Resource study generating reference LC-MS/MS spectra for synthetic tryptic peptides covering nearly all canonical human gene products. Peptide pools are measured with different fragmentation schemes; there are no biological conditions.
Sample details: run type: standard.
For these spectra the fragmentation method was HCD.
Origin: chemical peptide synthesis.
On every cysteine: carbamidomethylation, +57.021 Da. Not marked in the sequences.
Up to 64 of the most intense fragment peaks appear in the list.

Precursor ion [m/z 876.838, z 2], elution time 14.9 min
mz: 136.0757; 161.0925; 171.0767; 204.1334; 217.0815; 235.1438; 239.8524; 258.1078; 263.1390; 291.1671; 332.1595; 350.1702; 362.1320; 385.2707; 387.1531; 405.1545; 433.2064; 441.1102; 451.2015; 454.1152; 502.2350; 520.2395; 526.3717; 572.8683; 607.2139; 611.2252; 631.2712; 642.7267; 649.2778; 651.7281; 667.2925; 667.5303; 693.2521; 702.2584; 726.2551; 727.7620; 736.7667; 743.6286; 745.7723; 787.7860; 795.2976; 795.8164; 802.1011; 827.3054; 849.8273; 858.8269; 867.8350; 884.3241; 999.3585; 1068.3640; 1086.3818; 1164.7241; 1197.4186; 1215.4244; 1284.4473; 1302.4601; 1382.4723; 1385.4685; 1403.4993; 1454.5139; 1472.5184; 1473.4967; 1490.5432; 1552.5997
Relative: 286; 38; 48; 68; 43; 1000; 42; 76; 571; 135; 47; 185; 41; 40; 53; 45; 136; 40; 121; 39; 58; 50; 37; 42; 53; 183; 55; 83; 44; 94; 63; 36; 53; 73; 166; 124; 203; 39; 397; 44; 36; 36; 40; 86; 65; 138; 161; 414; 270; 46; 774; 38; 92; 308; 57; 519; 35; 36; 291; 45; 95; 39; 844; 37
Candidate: YVSTSESDGTDCCSGK
Estimated probability: 0.99
Mods: only the fixed ones; Elemental formula: C67H105N19O32S2; Explained intensity: 85%; Bond coverage: 14 of 15; Measured neutral mass: 1751.661 Da; Residues the ladder does not order: G15-K16
Peak identities: imm(Y) at 136.0757, y2 at 204.1334, internal-SE at 217.0815, a2 at 235.1438, b2 at 263.1390, y3 at 291.1671, b3-H2O at 332.1595, b3 at 350.1702, b4-H2O at 433.2064, y4 at 451.2015, b5-H2O at 520.2395, y5 at 611.2252, y12-H2O(2+) at 642.7267, b6-H2O at 649.2778, y12(2+) at 651.7281, b6 at 667.2925, y13-H2O(2+) at 693.2521, y13(2+) at 702.2584, y6 at 726.2551, y14-H2O(2+) at 736.7667, y14(2+) at 745.7723, y15(2+) at 795.2976, y7 at 827.3054, p-H2O(2+) at 867.8350, y8 at 884.3241, y9 at 999.3585, y10-H2O at 1068.3640, y10 at 1086.3818, y11-H2O at 1197.4186, y11 at 1215.4244, b12-H2O at 1284.4473, b12 at 1302.4601, y13-H2O at 1385.4685, y13 at 1403.4993, y14-H2O at 1472.5184, y14-NH3 at 1473.4967, y14 at 1490.5432